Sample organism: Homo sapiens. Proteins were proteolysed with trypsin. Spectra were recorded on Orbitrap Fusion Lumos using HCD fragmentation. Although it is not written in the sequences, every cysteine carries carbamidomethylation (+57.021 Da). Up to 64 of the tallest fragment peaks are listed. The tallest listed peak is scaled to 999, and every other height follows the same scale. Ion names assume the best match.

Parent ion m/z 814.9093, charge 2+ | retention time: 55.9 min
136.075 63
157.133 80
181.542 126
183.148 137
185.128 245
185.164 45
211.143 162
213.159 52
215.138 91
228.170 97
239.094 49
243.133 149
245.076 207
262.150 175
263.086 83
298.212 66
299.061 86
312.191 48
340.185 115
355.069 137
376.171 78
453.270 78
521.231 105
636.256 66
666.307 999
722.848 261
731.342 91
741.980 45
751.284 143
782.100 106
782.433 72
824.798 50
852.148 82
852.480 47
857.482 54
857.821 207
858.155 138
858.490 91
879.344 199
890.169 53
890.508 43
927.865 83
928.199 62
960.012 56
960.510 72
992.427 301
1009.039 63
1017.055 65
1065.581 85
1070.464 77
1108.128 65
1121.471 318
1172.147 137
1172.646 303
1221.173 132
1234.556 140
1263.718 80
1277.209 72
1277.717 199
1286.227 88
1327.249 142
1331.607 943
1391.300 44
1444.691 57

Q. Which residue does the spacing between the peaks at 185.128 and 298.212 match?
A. The interval measures 113.084 and matches leucine or isoleucine (L/I), residue mass 113.084.

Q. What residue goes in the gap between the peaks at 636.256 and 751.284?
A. Spacing 115.028 -> aspartate (D), residue mass 115.027.

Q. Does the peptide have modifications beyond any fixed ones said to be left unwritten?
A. No reportable modification.

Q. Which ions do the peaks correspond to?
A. 157.133 a2, 183.148 internal LP-CO, 185.128 b2, 211.143 internal LP, 215.138 internal LE-CO, 243.133 internal LE, 262.150 y2, 298.212 b3, 340.185 internal PLE, 453.270 internal LPLE, 521.231 y5, 636.256 y6, 666.307 y12^2, 722.848 y13^2, 751.284 y7, 879.344 y8, 992.427 y9, 1121.471 y10, 1234.556 y11, 1331.607 y12, 1444.691 y13

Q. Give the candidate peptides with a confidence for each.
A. {"ALLPLELQDDGSDSR": 0.99}

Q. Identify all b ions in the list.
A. b2 and b3.